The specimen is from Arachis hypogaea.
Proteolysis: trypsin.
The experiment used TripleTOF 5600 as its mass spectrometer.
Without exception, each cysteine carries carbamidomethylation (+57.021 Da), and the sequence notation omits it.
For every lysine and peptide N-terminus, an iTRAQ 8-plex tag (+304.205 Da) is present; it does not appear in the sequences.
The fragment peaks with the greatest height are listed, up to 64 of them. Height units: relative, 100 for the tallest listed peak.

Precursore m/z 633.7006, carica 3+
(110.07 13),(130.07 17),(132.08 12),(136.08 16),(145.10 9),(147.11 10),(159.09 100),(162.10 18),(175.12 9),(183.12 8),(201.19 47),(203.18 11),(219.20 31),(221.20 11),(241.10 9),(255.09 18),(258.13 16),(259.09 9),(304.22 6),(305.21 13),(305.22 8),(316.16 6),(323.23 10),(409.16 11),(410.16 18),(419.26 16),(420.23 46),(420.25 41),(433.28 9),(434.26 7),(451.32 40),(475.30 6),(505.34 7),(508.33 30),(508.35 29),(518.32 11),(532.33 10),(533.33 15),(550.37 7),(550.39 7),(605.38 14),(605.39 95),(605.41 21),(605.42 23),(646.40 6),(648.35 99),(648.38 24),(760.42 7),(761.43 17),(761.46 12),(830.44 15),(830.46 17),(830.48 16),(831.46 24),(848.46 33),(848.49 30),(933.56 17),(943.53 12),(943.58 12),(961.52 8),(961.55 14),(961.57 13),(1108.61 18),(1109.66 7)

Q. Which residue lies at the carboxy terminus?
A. It is lysine (K).

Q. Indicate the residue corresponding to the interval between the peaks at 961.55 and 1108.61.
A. A gap of 147.06 fits phenylalanine (F), residue mass 147.07.

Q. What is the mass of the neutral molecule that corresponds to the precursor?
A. The calculation (m/z − 1.00728) × 3 returns 1898.080 Da.

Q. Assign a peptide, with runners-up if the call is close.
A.
- DLDISLFWPGK (0.99)

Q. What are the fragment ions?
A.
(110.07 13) [unknown],(130.07 17) [unknown],(132.08 12) [unknown],(136.08 16) [unknown],(145.10 9) [unknown],(147.11 10) [unknown],(159.09 100) [Imm-W],(162.10 18) [unknown],(175.12 9) [unknown],(183.12 8) [unknown],(201.19 47) [unknown],(203.18 11) [unknown],(219.20 31) [unknown],(221.20 11) [unknown],(241.10 9) [unknown],(255.09 18) [unknown],(258.13 16) [unknown],(259.09 9) [unknown],(304.22 6) [unknown],(305.21 13) [cleaved tag],(305.22 8) [unknown],(316.16 6) [unknown],(323.23 10) [unknown],(409.16 11) [unknown],(410.16 18) [unknown],(419.26 16) [unknown],(420.23 46) [unknown],(420.25 41) [b1],(433.28 9) [unknown],(434.26 7) [unknown],(451.32 40) [y1],(475.30 6) [unknown],(505.34 7) [unknown],(508.33 30) [unknown],(508.35 29) [y2],(518.32 11) [unknown],(532.33 10) [unknown],(533.33 15) [b2],(550.37 7) [unknown],(550.39 7) [unknown],(605.38 14) [unknown],(605.39 95) [y3],(605.41 21) [unknown],(605.42 23) [unknown],(646.40 6) [unknown],(648.35 99) [b3],(648.38 24) [unknown],(760.42 7) [unknown],(761.43 17) [b4],(761.46 12) [unknown],(830.44 15) [unknown],(830.46 17) [b5-H2O],(830.48 16) [unknown],(831.46 24) [unknown],(848.46 33) [b5],(848.49 30) [unknown],(933.56 17) [a6],(943.53 12) [b6-H2O],(943.58 12) [unknown],(961.52 8) [unknown],(961.55 14) [b6],(961.57 13) [unknown],(1108.61 18) [b7],(1109.66 7) [unknown]

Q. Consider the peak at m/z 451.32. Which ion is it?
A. m/z 451.32, ion y1, the last residue (K), charge 1+.

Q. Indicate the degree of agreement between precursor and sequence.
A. Taking 633.6994 as the calculated m/z, the error equals +1.9 ppm.

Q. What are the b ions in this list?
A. b1, b2, b3, b4, b5, b6 and b7.

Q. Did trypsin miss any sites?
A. None were missed.